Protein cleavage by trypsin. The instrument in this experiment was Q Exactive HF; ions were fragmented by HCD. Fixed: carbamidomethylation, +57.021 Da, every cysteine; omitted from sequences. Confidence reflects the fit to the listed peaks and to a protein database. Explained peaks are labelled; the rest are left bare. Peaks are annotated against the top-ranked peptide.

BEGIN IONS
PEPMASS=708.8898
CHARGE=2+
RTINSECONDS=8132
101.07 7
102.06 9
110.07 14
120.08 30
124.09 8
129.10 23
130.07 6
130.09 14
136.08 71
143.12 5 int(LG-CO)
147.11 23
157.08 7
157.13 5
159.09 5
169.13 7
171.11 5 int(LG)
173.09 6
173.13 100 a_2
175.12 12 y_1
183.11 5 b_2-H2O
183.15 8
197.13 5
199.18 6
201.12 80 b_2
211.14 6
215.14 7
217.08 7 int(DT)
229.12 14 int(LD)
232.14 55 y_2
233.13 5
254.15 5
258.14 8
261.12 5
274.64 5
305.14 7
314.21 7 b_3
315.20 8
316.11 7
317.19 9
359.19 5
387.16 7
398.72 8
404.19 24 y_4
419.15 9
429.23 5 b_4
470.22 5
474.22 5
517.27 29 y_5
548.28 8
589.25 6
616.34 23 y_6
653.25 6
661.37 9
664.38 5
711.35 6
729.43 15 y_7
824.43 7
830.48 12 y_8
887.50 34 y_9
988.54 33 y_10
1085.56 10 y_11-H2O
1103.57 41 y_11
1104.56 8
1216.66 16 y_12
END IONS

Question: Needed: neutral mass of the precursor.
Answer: Subtract 1.00728 from the m/z and multiply the result by 2: 1415.765 Da.

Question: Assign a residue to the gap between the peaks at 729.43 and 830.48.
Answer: The difference is 101.05, which corresponds to threonine (T), residue mass 101.05.

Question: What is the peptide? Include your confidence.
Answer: {"SLLDTGTLVLGDGR": "very high"}

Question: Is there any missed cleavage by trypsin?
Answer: No missed cleavages.

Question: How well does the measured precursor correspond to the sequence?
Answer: The theoretical m/z is 708.8883, which gives an error of +2.1 ppm.